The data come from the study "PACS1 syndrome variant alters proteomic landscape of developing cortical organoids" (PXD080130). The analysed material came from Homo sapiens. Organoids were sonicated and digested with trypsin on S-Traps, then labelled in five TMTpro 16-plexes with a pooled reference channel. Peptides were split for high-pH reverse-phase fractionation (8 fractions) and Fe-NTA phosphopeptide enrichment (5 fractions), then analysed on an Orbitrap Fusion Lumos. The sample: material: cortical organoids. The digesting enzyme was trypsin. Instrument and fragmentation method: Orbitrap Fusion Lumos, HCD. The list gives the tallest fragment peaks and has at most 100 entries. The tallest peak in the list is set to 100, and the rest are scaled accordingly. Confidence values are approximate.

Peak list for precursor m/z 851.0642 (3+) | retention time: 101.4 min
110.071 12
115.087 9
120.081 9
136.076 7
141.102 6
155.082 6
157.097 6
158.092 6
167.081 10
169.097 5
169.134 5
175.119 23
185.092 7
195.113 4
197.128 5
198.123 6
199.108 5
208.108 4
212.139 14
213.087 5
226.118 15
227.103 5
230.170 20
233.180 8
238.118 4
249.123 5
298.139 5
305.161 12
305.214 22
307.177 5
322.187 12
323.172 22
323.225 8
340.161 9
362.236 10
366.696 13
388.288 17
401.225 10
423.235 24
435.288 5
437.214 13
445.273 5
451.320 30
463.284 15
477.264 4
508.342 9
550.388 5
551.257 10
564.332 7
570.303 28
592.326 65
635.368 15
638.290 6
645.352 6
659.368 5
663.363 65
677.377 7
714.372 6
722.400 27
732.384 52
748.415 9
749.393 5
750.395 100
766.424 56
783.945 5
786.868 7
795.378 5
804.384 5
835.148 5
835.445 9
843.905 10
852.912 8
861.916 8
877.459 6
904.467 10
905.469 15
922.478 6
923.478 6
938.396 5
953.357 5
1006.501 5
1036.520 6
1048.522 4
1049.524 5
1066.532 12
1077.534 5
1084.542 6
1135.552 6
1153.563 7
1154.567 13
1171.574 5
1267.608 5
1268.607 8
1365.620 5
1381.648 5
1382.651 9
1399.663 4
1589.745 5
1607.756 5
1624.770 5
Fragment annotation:
- imm F, 120.081
- internal-SP-CO, 157.097
- y1-NH3, 158.092
- internal-SP-H2O, 167.081
- internal-PV-CO, 169.134
- y1, 175.119
- internal-SP, 185.092
- internal-PP, 195.113
- internal-PV, 197.128
- internal-PQ-CO, 198.123
- internal-PQ, 226.118
- internal-FT, 249.123
- y2-NH3, 305.161
- whole tag, 305.214
- y2, 322.187
- internal-PPQ, 323.172
- internal-PQN, 340.161
- b1, 362.236
- y3, 423.235
- a2, 435.288
- internal-PPQN, 437.214
- b2-H2O, 445.273
- b2, 463.284
- internal-PPQNN, 551.257
- a3, 564.332
- y4, 570.303
- b3, 592.326
- a4, 635.368
- internal-PPQNNS, 638.290
- b4-H2O, 645.352
- b4, 663.363
- a5, 722.400
- b5-H2O, 732.384
- y6-H2O, 748.415
- y6-NH3, 749.393
- b5, 750.395
- y6, 766.424
- y7-H3PO4, 835.445
- y8-H3PO4, 922.478
- y8-H3PO4 13C, 923.478
- y10-H3PO4, 1066.532
- y11-H3PO4, 1153.563
- y12-H3PO4, 1267.608
- y12-H3PO4 13C, 1268.607
- y13-H3PO4, 1381.648
- y13-H3PO4 13C, 1382.651
Match: [+304.2071]-GTEASPPQNNSGSSS[+79.9663]PVFTFR [70%]; else [+304.2071]-GTEAS[+79.9663]PPQNNSGSSSPVFTFR [15%]; else [+304.2071]-GTEASPPQNNSGSS[+79.9663]SPVFTFR [5%]
The doubt is over which residue is modified.
Taxon: Homo sapiens; Observed mass: 2550.171 Da